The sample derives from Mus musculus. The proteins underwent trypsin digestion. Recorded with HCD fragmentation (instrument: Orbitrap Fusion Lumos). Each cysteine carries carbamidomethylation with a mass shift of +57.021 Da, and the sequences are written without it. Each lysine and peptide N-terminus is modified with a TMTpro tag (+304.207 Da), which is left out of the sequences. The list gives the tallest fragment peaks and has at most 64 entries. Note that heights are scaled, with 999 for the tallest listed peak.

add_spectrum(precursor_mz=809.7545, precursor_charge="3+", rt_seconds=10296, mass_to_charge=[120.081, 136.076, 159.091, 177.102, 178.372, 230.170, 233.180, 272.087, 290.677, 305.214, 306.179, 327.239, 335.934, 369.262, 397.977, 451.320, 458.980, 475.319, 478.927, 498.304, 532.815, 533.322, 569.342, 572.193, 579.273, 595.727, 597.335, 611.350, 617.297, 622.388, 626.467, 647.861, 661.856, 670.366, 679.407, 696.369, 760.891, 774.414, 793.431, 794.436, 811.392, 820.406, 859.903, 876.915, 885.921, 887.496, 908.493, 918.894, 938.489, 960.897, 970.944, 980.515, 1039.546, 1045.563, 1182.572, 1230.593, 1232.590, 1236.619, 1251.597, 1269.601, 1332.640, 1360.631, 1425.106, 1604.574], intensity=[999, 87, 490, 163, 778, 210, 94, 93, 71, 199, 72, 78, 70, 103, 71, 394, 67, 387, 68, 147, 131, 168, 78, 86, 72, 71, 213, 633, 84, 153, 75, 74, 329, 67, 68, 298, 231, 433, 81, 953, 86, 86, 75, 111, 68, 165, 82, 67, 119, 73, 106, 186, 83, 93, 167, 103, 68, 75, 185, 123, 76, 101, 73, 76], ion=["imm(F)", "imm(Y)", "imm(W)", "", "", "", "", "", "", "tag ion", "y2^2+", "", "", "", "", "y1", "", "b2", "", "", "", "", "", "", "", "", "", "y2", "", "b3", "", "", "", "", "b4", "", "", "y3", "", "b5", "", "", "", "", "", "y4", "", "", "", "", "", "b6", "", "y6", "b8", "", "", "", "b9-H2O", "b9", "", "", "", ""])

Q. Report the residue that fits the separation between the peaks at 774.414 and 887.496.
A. Peak-to-peak difference 113.082; matches leucine or isoleucine (L/I), residue mass 113.084.

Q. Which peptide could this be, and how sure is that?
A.
#1 GIFGDWSDSISALYCK (confident, 99%)

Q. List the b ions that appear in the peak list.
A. b2, b3, b4, b5, b6, b8 and b9.

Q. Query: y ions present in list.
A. y1, y2, y3, y4 and y6.